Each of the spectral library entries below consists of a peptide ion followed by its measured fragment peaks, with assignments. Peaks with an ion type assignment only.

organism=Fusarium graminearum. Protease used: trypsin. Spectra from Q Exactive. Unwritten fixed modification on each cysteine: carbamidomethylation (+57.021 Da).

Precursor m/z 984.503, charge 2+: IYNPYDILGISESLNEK
136.076;382 <imm Y>
147.113;41 <y(1)>
212.103;66 <internal NP>
233.129;129 <internal PY-CO>
249.160;516 <a(2)>
258.146;37 <y(2)-H2O>
261.124;107 <internal PY>
276.157;39 <y(2)>
277.155;383 <b(2)>
278.114;182 <internal YN>
373.172;85 <y(3)-NH3>
375.167;80 <internal YNP>
376.151;623 <internal PYD>
390.199;211 <y(3)>
391.200;243 <b(3)>
489.237;255 <internal PYDI>
490.191;204 <internal NPYD>
503.284;98 <y(4)>
590.315;235 <y(5)>
602.320;137 <internal PYDIL>
659.343;55 <internal PYDILG>
719.354;120 <y(6)>
749.320;60 <b(6)-NH3>
766.342;89 <b(6)>
806.391;658 <y(7)>
879.427;65 <b(7)>
919.470;157 <y(8)>
958.483;35 <y(9)-H2O>
959.470;63 <y(9)-NH3>
976.498;1000 <y(9)>
1089.584;710 <y(10)>
1202.665;202 <y(11)>
1300.659;54 <y(12)-NH3>
1317.694;197 <y(12)>
1480.761;107 <y(13)>
1577.815;529 <y(14)>
1691.853;80 <y(15)>
Assignment confidence: 99%

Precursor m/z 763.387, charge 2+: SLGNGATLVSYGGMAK
129.103;125 <y(1)-H2O>
130.087;39 <y(1)-NH3>
136.076;82 <imm Y>
147.113;108 <y(1)>
172.072;130 <internal GN>
173.129;1000 <a(2)>
201.124;353 <b(2)>
215.140;37 <internal TL>
218.150;104 <y(2)>
229.093;79 <internal GNG>
243.110;38 <internal NGA>
258.145;68 <b(3)>
300.129;41 <internal GNGA>
349.190;48 <y(3)>
355.163;46 <b(4)-NH3>
406.215;93 <y(4)>
412.181;59 <b(5)-NH3>
463.236;271 <y(5)>
483.222;39 <b(6)-NH3>
583.287;34 <b(7)-H2O>
626.299;225 <y(6)>
713.330;633 <y(7)>
812.400;490 <y(8)>
925.486;316 <y(9)>
1026.533;453 <y(10)>
1097.558;119 <y(11)>
1154.583;214 <y(12)>
1308.620;70 <b(14)>
1325.657;143 <y(14)>
Assignment confidence: 99%

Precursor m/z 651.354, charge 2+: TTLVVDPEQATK
129.102;127 <y(1)-H2O>
130.086;206 <y(1)-NH3>
147.113;128 <y(1)>
175.107;148 <a(2)>
185.093;486 <b(2)-H2O>
185.165;230 <internal LV-CO>
203.103;267 <b(2)>
213.160;133 <internal LV>
215.139;80 <internal TL>
298.177;733 <b(3)-H2O>
316.188;354 <b(3)>
415.257;181 <b(4)>
426.202;68 <internal PEQA>
447.257;146 <y(4)>
673.352;1000 <y(6)>
788.378;245 <y(7)>
887.452;606 <y(8)>
986.514;265 <y(9)>
1099.588;167 <y(10)>
Assignment confidence: 99%

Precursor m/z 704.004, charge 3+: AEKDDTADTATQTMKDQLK
147.113;426 <y(1)>
173.092;658 <a(2)>
201.087;312 <b(2)>
217.082;163 <internal DT>
230.114;233 <internal TQ>
244.093;146 <internal DQ>
244.129;139 <internal KD>
260.197;194 <y(2)>
270.109;135 <internal DTA-H2O>
288.120;204 <internal DTA>
332.109;147 <internal DDT>
371.227;201 <y(3)-NH3>
388.255;212 <y(3)>
444.212;317 <b(4)>
465.194;180 <b(9)-H2O²⁺>
474.203;217 <b(9)²⁺>
487.755;132 <y(8)-NH3²⁺>
488.258;138 <y(8)-NH3²⁺ iso1>
503.286;416 <y(4)>
531.240;142 <a(5)>
546.793;244 <y(9)²⁺>
559.238;223 <b(5)>
631.384;385 <y(5)>
632.836;174 <y(11)²⁺>
637.312;368 <y(17)³⁺>
637.646;517 <y(17)³⁺ iso1>
660.282;200 <b(6)>
690.355;171 <y(12)²⁺>
698.332;233 <prec-NH3³⁺>
725.865;213 <y(13)²⁺>
731.319;185 <b(7)>
762.424;530 <y(6)>
776.390;230 <y(14)²⁺>
818.356;159 <a(8)>
833.904;272 <y(15)²⁺>
846.340;390 <b(8)>
863.470;1000 <y(7)>
882.906;311 <y(16)-NH3²⁺>
891.414;420 <y(16)²⁺>
891.915;615 <y(16)²⁺ iso1>
929.380;260 <b(9)-H2O>
946.465;149 <y(17)-H2O²⁺>
955.470;158 <y(17)²⁺>
955.970;333 <y(17)²⁺ iso1>
973.512;132 <y(8)-H2O>
974.506;458 <y(8)-NH3>
991.530;274 <y(8)>
1018.438;270 <b(10)>
1092.573;601 <y(9)>
1163.625;208 <y(10)>
1264.658;163 <y(11)>
1379.686;165 <y(12)>
Assignment confidence: 99%

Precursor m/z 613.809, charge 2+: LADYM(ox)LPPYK
86.097;1000 <imm L/I>
129.103;131 <y(1)-H2O>
130.087;91 <y(1)-NH3>
136.076;244 <imm Y>
147.113;143 <y(1)>
157.134;374 <a(2)>
183.150;28 <internal LP-CO>
185.129;195 <b(2)>
211.144;23 <internal LP>
233.131;28 <internal M(ox)L-CO>
251.103;76 <internal DY-CO>
261.125;42 <internal M(ox)L>
279.099;27 <internal DY>
300.157;104 <b(3)>
310.176;42 <y(2)>
311.106;34 <internal YM(ox)>
350.136;26 <internal ADY>
358.178;51 <internal M(ox)LP>
407.230;122 <y(3)>
424.192;26 <internal YM(ox)L>
426.133;86 <internal DYM(ox)>
486.270;65 <y(4)-H2O>
497.172;34 <internal ADYM(ox)>
504.283;841 <y(4)>
546.258;28 <b(5)-CH4SO>
610.256;43 <b(5)>
617.365;94 <y(5)>
700.402;36 <y(6)-CH4SO>
764.401;65 <y(6)>
863.467;48 <y(7)-CH4SO>
927.462;50 <y(7)>
978.491;105 <y(8)-CH4SO>
1042.497;92 <y(8)>
1049.536;46 <y(9)-CH4SO>
1113.541;69 <y(9)>
Assignment confidence: 99%